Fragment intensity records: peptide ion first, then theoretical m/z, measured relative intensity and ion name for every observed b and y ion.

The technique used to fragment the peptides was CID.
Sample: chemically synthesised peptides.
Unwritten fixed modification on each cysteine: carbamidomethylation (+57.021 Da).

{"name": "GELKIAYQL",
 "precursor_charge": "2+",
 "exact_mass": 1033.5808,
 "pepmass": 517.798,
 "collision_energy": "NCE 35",
 "MZ": [187.071, 260.160, 271.171, 300.155, 306.689, 368.224, 388.221, 423.224, 428.250, 452.250, 489.287, 494.261, 541.334, 607.345, 612.372, 735.440, 775.435, 848.524, 903.493],
 "h": [7, 9, 1, 4, 1, 5, 7, 32, 7, 100, 8, 14, 5, 6, 42, 6, 27, 7, 26],
 "ann": ["b2+", "y2+", "b5++", "b3+", "b6++", "y6++", "b7++", "y3+", "b4+", "b8++", "y8++", "y4+", "b5+", "y5+", "b6+", "y6+", "b7+", "y7+", "b8+"]}

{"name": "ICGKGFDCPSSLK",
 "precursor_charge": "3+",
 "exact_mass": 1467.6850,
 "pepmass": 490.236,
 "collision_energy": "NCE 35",
 "MZ": [147.113, 230.123, 260.197, 266.160, 274.122, 331.143, 332.168, 346.176, 347.229, 389.681, 403.689, 434.261, 459.238, 469.697, 477.223, 516.260, 518.223, 531.314, 561.739, 569.782, 598.292, 605.255, 661.797, 663.328, 678.308, 691.344, 778.355, 806.371, 938.386, 953.440, 1010.461, 1035.439, 1122.471, 1195.578, 1209.503],
 "h": [1, 1, 1, 2, 8, 1, 1, 2, 1, 5, 2, 1, 1, 4, 1, 1, 1, 14, 1, 2, 44, 15, 3, 1, 100, 8, 1, 2, 1, 1, 2, 1, 1, 1, 1],
 "ann": ["y1+", "b4++", "y2+", "y5++", "b2+", "b3+", "b6++", "y6++", "y3+", "b7++", "y7++", "y4+", "b4+", "b8++", "y8++", "b5+", "b9++", "y5+", "b10++", "y10++", "y11++", "b11++", "b12++", "b6+", "y12++", "y6+", "b7+", "y7+", "b8+", "y8+", "y9+", "b9+", "b10+", "y11+", "b11+"]}

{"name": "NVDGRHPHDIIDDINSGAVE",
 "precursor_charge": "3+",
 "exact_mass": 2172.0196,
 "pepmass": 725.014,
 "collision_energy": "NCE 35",
 "MZ": [214.119, 247.129, 318.166, 329.146, 375.187, 457.223, 462.219, 514.736, 542.268, 571.279, 576.262, 627.821, 679.327, 685.334, 689.346, 699.331, 742.847, 747.857, 776.380, 799.390, 804.373, 816.387, 856.411, 894.437, 899.927, 919.400, 922.948, 928.438, 963.956, 980.461, 1013.490, 1028.466, 1032.484, 1141.550, 1145.568, 1254.634, 1260.595, 1369.661, 1484.688, 1711.815],
 "h": [1, 3, 1, 1, 1, 1, 1, 1, 1, 1, 1, 2, 1, 2, 1, 1, 2, 1, 1, 7, 1, 1, 10, 1, 1, 2, 1, 8, 100, 2, 40, 1, 1, 1, 1, 1, 1, 1, 1, 1],
 "ann": ["b2+", "y2+", "y3+", "b3+", "y4+", "b8++", "y5+", "b9++", "b5+", "b10++", "y6+", "b11++", "b6+", "b12++", "y7+", "y13++", "b13++", "y14++", "b7+", "b14++", "y8+", "y15++", "b15++", "y16++", "b16++", "y9+", "y17++", "b17++", "b18++", "y18++", "b19++", "b9+", "y10+", "b10+", "y11+", "b11+", "y12+", "b12+", "b13+", "b15+"]}

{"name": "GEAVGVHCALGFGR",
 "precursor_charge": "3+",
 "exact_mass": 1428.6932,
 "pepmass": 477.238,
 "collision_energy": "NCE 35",
 "MZ": [175.119, 187.071, 218.619, 232.140, 258.108, 275.161, 310.679, 325.666, 357.177, 379.209, 390.695, 405.682, 414.198, 436.230, 441.200, 459.224, 497.742, 508.758, 513.267, 526.253, 537.269, 549.314, 586.803, 599.787, 620.352, 622.322, 650.326, 780.382, 810.356, 881.393, 917.441, 994.477, 1016.509, 1051.499, 1172.599],
 "h": [1, 11, 1, 1, 8, 1, 1, 1, 9, 3, 1, 1, 2, 18, 5, 15, 11, 8, 2, 3, 45, 4, 36, 2, 1, 100, 1, 1, 1, 1, 1, 1, 1, 1, 1],
 "ann": ["y1+", "b2+", "y4++", "y2+", "b3+", "y5++", "y6++", "b7++", "b4+", "y3+", "y7++", "b8++", "b5+", "y4+", "b9++", "y8++", "b10++", "y9++", "b6+", "b11++", "y10++", "y5+", "y11++", "b12++", "y6+", "y12++", "b7+", "y7+", "b8+", "b9+", "y8+", "b10+", "y9+", "b11+", "y11+"]}

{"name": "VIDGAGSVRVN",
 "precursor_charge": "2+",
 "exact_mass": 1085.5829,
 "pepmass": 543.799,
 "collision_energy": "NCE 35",
 "MZ": [213.160, 232.129, 316.180, 328.187, 351.698, 380.209, 385.208, 388.230, 437.723, 456.245, 477.772, 487.299, 494.265, 513.267, 574.331, 600.299, 631.352, 699.367, 702.389, 759.411, 855.468, 874.438, 954.537, 987.522],
 "h": [15, 2, 1, 2, 1, 1, 2, 7, 25, 9, 10, 9, 14, 2, 5, 2, 28, 3, 9, 5, 3, 100, 5, 1],
 "ann": ["b2+", "y2+", "y6++", "b3+", "y7++", "y8++", "b4+", "y3+", "y9++", "b5+", "b10++", "y4+", "y10++", "b6+", "y5+", "b7+", "y6+", "b8+", "y7+", "y8+", "b9+", "y9+", "b10+", "y10+"]}

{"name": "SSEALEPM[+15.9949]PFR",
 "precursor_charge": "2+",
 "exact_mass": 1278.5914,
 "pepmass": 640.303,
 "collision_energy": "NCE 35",
 "MZ": [304.114, 322.187, 332.168, 375.151, 396.689, 419.240, 453.231, 488.235, 553.271, 566.276, 596.787, 617.278, 663.328, 714.330, 792.371, 861.366, 905.455, 958.419, 976.492, 1105.487, 1105.535],
 "h": [2, 1, 1, 6, 1, 13, 1, 19, 6, 1, 1, 52, 100, 1, 52, 11, 20, 1, 9, 4, 4],
 "ann": ["b3+", "y2+", "y5++", "b4+", "y6++", "y3+", "y7++", "b5+", "y9++", "y4+", "y10++", "b6+", "y5+", "b7+", "y6+", "b8+", "y7+", "b9+", "y8+", "b10+", "y9+"]}

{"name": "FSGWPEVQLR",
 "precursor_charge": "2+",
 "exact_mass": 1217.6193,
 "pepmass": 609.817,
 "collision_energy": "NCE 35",
 "MZ": [175.119, 235.108, 288.203, 292.129, 371.216, 416.262, 464.256, 478.208, 492.767, 515.330, 536.283, 575.261, 644.373, 704.304, 741.425, 803.372, 927.505, 931.431, 984.526, 1044.515, 1071.558],
 "h": [1, 3, 3, 2, 6, 4, 5, 53, 2, 3, 2, 3, 3, 2, 100, 4, 5, 1, 6, 1, 1],
 "ann": ["y1+", "b2+", "y2+", "b3+", "y6++", "y3+", "y7++", "b4+", "y8++", "y4+", "y9++", "b5+", "y5+", "b6+", "y6+", "b7+", "y7+", "b8+", "y8+", "b9+", "y9+"]}

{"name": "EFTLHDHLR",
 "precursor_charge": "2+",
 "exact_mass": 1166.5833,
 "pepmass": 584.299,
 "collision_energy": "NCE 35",
 "MZ": [175.119, 277.118, 288.203, 339.178, 372.172, 378.166, 395.720, 425.262, 446.243, 491.250, 497.243, 519.778, 540.289, 628.309, 677.348, 743.336, 790.432, 880.395, 891.480, 993.479, 1038.548],
 "h": [16, 9, 20, 57, 6, 17, 20, 73, 58, 7, 20, 71, 100, 18, 89, 33, 30, 8, 23, 20, 36],
 "ann": ["y1+", "b2+", "y2+", "y5++", "b6++", "b3+", "y6++", "y3+", "y7++", "b4+", "b8++", "y8++", "y4+", "b5+", "y5+", "b6+", "y6+", "b7+", "y7+", "b8+", "y8+"]}

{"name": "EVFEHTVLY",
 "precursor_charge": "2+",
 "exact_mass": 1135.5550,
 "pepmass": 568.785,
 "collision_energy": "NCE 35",
 "MZ": [182.081, 229.118, 295.165, 316.674, 372.172, 376.187, 381.195, 394.234, 421.706, 454.729, 478.248, 495.281, 504.263, 505.229, 632.340, 642.288, 743.336, 761.383, 842.404, 908.451, 955.488],
 "h": [46, 4, 63, 1, 1, 1, 1, 1, 3, 8, 37, 1, 1, 1, 2, 1, 2, 3, 58, 17, 100],
 "ann": ["y1+", "b2+", "y2+", "y5++", "b6++", "b3+", "y6++", "y3+", "b7++", "y7++", "b8++", "y4+", "y8++", "b4+", "y5+", "b5+", "b6+", "y6+", "b7+", "y7+", "b8+"]}

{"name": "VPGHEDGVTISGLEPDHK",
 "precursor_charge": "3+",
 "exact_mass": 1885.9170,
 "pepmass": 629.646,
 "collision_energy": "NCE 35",
 "MZ": [196.108, 197.128, 200.103, 248.629, 254.150, 260.629, 284.172, 313.151, 318.143, 346.654, 391.209, 396.188, 398.203, 399.199, 441.719, 446.712, 496.251, 498.261, 503.254, 520.251, 546.770, 548.785, 575.280, 598.320, 635.278, 684.344, 692.300, 696.344, 738.378, 748.865, 791.368, 795.400, 802.384, 817.394, 845.905, 870.913, 882.432, 892.416, 894.432, 995.516, 1005.500, 1092.532, 1096.563, 1149.553, 1195.632, 1252.653, 1262.638, 1391.680],
 "h": [1, 4, 1, 5, 3, 5, 23, 6, 1, 1, 5, 6, 13, 11, 44, 9, 72, 40, 15, 10, 21, 21, 15, 14, 4, 7, 14, 31, 26, 9, 36, 79, 11, 6, 27, 19, 100, 36, 17, 10, 24, 8, 3, 7, 1, 1, 3, 1],
 "ann": ["b4++", "b2+", "y3++", "y4++", "b3+", "b5++", "y2+", "y5++", "b6++", "b7++", "b4+", "b8++", "y7++", "y3+", "y8++", "b9++", "y4+", "y9++", "b10++", "b5+", "b11++", "y10++", "b12++", "y11++", "b6+", "y13++", "b7+", "b14++", "y6+", "y14++", "b8+", "y7+", "b16++", "y15++", "y16++", "b17++", "y8+", "b9+", "y17++", "y9+", "b10+", "b11+", "y10+", "b12+", "y11+", "y12+", "b13+", "b14+"]}

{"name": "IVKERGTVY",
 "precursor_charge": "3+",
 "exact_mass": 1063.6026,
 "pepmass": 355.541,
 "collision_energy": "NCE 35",
 "MZ": [171.131, 182.081, 213.160, 235.652, 281.150, 298.164, 341.255, 342.214, 382.197, 392.737, 426.732, 439.219, 442.272, 470.297, 595.320, 626.398, 683.420, 724.362, 784.468, 852.457],
 "h": [1, 28, 8, 1, 1, 1, 2, 1, 1, 1, 10, 1, 100, 1, 1, 1, 1, 1, 1, 1],
 "ann": ["b3++", "y1+", "b2+", "b4++", "y2+", "y5++", "b3+", "b6++", "y3+", "b7++", "y7++", "y4+", "b8++", "b4+", "y5+", "b5+", "b6+", "y6+", "b7+", "y7+"]}